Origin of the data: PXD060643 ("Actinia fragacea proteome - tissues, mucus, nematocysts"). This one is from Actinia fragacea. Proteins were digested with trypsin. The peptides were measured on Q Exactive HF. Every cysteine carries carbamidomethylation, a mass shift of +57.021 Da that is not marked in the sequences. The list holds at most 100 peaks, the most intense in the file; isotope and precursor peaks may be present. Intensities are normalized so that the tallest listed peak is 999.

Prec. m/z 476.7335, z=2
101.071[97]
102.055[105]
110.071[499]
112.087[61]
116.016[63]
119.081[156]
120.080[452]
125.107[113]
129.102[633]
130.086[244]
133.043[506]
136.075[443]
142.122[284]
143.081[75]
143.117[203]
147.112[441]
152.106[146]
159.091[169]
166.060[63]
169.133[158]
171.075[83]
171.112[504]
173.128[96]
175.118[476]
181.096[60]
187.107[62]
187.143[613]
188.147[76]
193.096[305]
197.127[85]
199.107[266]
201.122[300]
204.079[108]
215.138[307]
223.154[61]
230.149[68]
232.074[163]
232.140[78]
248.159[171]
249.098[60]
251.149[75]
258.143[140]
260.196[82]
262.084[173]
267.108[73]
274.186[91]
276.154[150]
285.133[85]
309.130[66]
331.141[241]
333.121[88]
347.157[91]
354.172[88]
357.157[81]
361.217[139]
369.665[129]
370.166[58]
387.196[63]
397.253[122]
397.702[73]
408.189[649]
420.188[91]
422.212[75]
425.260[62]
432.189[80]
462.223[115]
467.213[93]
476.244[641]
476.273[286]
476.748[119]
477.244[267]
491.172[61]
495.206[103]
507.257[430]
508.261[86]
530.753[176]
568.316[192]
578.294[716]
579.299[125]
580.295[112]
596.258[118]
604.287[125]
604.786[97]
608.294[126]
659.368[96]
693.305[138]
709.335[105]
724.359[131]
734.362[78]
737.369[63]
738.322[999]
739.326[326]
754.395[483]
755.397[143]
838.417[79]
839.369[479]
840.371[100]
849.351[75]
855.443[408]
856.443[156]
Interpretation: LTCAVCTK (confident)
Bond coverage: 7 of 7
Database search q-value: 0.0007
Precursor neutral mass: 951.452 Da
Peptide ends: one end was not made by the enzyme
What each peak is:
mz,ion
129.102,y(1)-H2O
130.086,y(1)-NH3
133.043,immonium C(cam)
147.112,y(1)
187.143,a(2)
188.147,a(2)+i
197.127,b(2)-H2O
215.138,b(2)
230.149,y(2)-H2O
248.159,y(2)
331.141,int CAV
333.121,int TCA
357.157,b(3)-H2O
369.665,y(6)^2
370.166,y(6)^2+i
408.189,y(3)
420.188,y(7)^2
432.189,int TCAV
491.172,int CAVC
507.257,y(4)
508.261,y(4)+i
578.294,y(5)
579.299,y(5)+i
738.322,y(6)
739.326,y(6)+i
839.369,y(7)
840.371,y(7)+i